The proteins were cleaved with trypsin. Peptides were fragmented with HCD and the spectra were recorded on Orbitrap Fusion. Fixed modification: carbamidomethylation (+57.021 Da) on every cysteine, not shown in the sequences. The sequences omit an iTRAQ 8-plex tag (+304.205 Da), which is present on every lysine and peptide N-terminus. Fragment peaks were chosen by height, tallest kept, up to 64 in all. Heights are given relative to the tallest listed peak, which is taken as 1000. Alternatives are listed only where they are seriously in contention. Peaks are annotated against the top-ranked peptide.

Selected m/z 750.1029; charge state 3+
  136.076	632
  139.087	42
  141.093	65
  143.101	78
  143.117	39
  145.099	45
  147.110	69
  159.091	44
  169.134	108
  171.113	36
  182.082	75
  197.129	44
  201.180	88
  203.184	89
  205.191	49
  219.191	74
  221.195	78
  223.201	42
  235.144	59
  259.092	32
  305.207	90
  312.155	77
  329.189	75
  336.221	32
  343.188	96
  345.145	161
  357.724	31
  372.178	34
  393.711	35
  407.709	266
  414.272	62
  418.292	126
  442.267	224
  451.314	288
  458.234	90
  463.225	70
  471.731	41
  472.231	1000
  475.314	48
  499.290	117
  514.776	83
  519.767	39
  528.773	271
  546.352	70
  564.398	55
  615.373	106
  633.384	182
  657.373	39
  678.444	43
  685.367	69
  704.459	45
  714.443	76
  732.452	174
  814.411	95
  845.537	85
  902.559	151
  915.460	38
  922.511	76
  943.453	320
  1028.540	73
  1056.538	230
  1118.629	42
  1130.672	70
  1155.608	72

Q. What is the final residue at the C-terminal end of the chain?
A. Lysine (K).

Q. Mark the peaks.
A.
451.314,y1
564.398,y2
678.444,y3
922.511,y5
1118.629,y7
418.292,b1
475.314,b2
546.352,b3
633.384,b4
732.452,b5
845.537,b6
902.559,b7
1130.672,b9
615.373,b4-H2O
714.443,b5-H2O
704.459,a5
312.155,int(DPV)

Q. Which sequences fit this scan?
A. LGASVIGIDPVDENIK
Confidence: 99%
Alternative assignments: none found

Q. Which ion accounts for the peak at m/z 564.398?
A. m/z 564.398 is assigned as y2, that is, the last 2 residues (IK), charge 1+.